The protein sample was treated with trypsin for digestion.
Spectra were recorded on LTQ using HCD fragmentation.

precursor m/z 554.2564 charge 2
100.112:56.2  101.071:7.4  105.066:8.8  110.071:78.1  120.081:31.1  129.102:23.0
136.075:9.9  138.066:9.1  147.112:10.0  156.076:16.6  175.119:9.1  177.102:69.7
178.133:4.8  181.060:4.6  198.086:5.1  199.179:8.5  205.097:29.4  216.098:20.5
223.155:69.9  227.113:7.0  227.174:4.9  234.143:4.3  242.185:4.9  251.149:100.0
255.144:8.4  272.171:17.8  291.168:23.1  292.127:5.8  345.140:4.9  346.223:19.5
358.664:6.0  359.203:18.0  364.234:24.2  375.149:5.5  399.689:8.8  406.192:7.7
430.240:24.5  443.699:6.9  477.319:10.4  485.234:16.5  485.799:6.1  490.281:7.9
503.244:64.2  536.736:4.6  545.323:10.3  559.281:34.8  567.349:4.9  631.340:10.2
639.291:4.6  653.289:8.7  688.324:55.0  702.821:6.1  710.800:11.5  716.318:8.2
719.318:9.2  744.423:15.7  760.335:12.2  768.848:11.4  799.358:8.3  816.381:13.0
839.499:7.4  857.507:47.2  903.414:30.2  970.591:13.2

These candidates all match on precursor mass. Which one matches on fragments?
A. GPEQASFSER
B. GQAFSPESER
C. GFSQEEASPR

C

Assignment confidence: 0.99
Peak labels: imm(Q) 101.071 | imm(F) 120.081 | y1 175.119 | a2 177.102 | b2 205.097 | y2-NH3 255.144 | y2 272.171 | b3 292.127 | int(SQE) 345.140 | y3 359.203 | y7-H2O²⁺ 399.689 | y4 430.240 | y8-NH3²⁺ 443.699 | y5 559.281 | y6 688.324 | y7-NH3 799.358 | y7 816.381 | y8 903.414